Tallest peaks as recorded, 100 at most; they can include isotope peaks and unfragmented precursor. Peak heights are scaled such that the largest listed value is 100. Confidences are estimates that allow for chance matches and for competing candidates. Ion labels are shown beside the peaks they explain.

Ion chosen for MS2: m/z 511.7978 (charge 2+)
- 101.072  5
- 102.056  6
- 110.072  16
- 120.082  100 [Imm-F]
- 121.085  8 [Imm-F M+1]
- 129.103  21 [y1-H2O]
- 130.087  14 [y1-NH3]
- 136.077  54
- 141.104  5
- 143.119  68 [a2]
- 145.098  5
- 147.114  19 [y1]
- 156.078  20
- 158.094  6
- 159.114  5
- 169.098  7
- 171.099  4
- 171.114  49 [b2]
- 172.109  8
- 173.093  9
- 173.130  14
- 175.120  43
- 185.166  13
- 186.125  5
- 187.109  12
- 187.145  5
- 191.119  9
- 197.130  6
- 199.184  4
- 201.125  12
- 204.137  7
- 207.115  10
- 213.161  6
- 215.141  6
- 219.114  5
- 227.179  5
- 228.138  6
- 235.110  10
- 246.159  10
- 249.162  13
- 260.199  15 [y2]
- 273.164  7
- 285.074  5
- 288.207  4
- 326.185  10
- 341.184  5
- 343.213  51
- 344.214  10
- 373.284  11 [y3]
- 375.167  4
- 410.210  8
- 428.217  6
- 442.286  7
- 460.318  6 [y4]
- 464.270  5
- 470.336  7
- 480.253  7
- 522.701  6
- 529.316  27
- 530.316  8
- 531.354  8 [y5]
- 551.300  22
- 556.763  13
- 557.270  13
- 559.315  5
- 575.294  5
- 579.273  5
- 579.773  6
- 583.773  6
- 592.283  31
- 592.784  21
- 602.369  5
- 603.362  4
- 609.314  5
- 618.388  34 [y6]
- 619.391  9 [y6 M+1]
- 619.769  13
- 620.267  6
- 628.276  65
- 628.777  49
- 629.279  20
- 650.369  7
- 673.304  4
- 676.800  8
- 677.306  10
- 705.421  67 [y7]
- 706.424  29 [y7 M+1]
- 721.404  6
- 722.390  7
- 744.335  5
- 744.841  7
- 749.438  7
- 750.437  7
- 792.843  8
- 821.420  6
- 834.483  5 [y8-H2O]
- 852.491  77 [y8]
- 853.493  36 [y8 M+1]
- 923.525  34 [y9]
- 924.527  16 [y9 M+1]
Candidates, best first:
- VAFSSASLLK | secure
Calculated mass: 1021.5808 Da
Share of listed intensity explained: 41%
Bonds covered: 9 of 9
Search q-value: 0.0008
Taxon: Sus scrofa
Observed mass: 1021.581 Da
Order not shown by the fragments: none

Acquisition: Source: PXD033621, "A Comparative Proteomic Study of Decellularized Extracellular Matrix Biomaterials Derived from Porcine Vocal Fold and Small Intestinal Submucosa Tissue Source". The sample originates from Sus scrofa. Sample details: material: small intestinal submucosa; treatment: decellularized (commercial). The proteins had been digested by trypsin. MS/MS acquired on Orbitrap Fusion.